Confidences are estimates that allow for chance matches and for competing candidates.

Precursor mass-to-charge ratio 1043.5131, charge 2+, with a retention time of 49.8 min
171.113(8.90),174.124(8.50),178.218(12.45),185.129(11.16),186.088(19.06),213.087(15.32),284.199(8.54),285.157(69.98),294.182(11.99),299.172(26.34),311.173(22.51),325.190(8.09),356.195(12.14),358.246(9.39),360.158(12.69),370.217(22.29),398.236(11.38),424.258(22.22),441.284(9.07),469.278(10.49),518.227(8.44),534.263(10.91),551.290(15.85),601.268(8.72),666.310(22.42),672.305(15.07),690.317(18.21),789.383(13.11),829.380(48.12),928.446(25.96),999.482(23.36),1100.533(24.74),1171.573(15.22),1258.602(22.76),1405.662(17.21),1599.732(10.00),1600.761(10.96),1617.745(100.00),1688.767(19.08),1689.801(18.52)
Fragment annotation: internal-AV (171.113); internal-LA (185.129); internal-GQ (186.088); internal-PD (213.087); b3 (285.157); y2 (294.182); internal-GQL (299.172); internal-PDF (360.158); b4 (398.236); a5 (441.284); b5 (469.278); internal-PDFSA (518.227); y4-NH3 (534.263); y4 (551.290); y5 (666.310); y6 (829.380); y7 (928.446); y8 (999.482); y9 (1100.533); y10 (1171.573); y11 (1258.602); y12 (1405.662); y14-H2O (1599.732); y14 (1617.745); y15 (1688.767)
Candidates: {"VGQLAPDFSATAVYDQEFK": "99%"}
Modifications: none | Elemental formula: C95H140N22O31 | Error: +3.0 ppm | Precursor neutral mass: 2085.012 Da

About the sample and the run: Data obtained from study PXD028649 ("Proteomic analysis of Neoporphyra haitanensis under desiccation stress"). The sample was prepared from Pyropia haitanensis. Freeze-dried thalli lysed in SDT buffer, acetone-precipitated, trypsin-digested, desalted; peptides fractionated and analysed by nano-LC (Easy-nLC 1200, PepMap C18) MS/MS on an Orbitrap Fusion Lumos; label-free quantification. The digestion used trypsin. How were the spectra acquired? On Orbitrap Fusion Lumos, using HCD.